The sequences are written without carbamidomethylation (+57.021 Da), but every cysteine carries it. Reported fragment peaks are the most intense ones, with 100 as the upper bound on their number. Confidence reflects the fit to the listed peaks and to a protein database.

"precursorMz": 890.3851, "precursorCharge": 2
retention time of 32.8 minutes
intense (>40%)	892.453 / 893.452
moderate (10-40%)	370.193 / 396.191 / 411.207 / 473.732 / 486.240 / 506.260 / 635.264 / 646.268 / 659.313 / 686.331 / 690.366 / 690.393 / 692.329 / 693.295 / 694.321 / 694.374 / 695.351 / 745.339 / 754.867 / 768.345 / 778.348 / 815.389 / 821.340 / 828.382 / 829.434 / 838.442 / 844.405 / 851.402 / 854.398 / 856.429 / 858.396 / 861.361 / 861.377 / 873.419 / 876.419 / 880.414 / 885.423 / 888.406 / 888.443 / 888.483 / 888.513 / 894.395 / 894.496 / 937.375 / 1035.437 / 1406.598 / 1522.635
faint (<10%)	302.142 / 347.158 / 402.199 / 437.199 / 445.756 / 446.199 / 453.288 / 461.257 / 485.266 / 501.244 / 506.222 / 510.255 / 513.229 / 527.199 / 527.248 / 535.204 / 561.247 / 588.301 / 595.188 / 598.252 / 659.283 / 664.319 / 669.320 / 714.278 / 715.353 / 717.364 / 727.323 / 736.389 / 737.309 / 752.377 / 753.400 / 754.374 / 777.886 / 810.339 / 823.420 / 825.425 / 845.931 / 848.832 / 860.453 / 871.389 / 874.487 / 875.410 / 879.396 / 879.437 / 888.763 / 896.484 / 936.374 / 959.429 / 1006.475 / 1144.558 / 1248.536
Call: EKDSADVVDWEDSER
Confidence: very likely, 90%
Formula: C73H110N20O32
Explained intensity: 13%
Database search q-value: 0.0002
Observed mass: 1778.756 Da
Order taken from the database: E1-K2, D3-D6, D12-R15
Labelled peaks: 1035.437: y8, 821.340: y6, 646.268: b6, 844.405: b8, 745.339: b7, 1522.635: y13, 635.264: y5, 727.323: b7-H2O, 506.222: y4, 936.374: y7, 513.229: b5-H2O, 959.429: b9

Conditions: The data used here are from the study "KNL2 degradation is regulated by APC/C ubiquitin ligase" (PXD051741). Species: Arabidopsis thaliana. Proteins were digested with trypsin. The instrument in this experiment was maXis.